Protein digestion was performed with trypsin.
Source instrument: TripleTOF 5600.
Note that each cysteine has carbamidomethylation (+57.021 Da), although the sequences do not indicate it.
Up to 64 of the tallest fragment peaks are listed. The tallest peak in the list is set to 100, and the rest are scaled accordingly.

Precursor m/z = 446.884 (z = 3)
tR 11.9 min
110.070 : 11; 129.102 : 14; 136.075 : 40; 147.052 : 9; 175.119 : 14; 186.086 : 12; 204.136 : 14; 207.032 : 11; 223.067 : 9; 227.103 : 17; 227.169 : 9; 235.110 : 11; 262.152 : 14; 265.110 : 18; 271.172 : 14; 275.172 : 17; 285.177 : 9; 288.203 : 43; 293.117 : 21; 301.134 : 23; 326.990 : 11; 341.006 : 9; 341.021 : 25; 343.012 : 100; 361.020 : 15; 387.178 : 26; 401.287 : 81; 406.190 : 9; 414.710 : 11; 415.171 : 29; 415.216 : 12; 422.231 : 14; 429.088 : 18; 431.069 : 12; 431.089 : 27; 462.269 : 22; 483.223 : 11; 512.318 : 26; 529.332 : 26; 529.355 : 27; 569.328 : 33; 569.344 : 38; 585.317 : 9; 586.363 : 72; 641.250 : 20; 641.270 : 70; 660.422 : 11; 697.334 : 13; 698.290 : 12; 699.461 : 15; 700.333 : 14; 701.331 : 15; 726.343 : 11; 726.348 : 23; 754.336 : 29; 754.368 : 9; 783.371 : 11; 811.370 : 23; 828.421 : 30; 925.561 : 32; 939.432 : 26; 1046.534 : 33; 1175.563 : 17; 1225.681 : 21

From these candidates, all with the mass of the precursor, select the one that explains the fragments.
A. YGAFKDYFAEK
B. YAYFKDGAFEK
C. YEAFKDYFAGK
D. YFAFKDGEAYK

C.

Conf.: secure, 99%
Ions assigned: 136.08 [immonium Y], 1046.53 [y9], 828.42 [y7], 754.34 [b6], 726.35 [a6], 293.12 [b2], 1175.56 [y10], 275.17 [y3], 129.10 [y1-H2O], 204.14 [y2], 700.33 [y6], 414.71 [y7++]